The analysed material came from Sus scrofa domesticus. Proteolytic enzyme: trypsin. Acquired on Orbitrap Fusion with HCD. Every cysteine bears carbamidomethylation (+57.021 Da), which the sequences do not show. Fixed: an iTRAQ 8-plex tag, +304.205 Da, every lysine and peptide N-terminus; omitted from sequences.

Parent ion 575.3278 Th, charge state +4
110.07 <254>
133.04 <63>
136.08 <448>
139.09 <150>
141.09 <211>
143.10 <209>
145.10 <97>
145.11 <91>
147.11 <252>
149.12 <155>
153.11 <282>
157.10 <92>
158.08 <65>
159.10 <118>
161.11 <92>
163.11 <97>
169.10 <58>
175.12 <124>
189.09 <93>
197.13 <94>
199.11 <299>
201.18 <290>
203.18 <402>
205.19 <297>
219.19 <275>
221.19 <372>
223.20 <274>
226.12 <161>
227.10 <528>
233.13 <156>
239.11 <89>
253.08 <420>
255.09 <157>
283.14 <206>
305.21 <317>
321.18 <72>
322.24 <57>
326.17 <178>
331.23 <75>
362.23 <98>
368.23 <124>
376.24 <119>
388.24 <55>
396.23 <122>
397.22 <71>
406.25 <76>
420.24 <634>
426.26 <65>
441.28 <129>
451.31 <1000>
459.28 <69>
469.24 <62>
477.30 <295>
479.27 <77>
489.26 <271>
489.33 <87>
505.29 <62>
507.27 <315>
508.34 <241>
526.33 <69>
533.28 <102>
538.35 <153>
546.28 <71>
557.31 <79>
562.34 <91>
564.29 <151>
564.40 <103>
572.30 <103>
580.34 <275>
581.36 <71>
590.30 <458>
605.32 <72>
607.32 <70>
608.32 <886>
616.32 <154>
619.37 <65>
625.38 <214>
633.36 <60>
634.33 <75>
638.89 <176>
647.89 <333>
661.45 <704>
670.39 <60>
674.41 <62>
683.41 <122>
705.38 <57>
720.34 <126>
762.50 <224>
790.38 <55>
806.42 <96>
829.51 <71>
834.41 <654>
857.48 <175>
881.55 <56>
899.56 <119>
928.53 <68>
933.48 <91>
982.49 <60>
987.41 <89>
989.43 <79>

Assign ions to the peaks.
y1 451.31, y2 564.40, y3 661.45, y3++ 331.23, y4 762.50, y5 899.56, y9++ 647.89, y10++ 683.41, b1 420.24, b2 507.27, b3 608.32, b4 705.38, b5 834.41, b6 933.48, y5-H2O 881.55, y5-H2O++ 441.28, y7-H2O++ 526.33, y9-H2O++ 638.89, y10-H2O++ 674.41, b2-H2O 489.26, b3-H2O 590.30, a2 479.27, a5 806.42, internal PQG 283.14, internal PEV 326.17, internal VAPQ 396.23, internal PQGLH 533.28, internal PQGLHT 634.33, imm. H 110.07

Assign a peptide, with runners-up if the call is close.
DSTPEVAPQGLHTPLK (secure)

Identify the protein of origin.
IF rod domain-containing protein (A0A8D1IC22), residues 575 to 590 (other genes whose proteins hold it: 8).

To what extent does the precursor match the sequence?
A theoretical m/z of 575.3283 puts the error at -0.9 ppm.

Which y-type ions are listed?
y1, y2, y3, y4, y5, y9 and y10.

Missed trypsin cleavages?
The peptide contains none.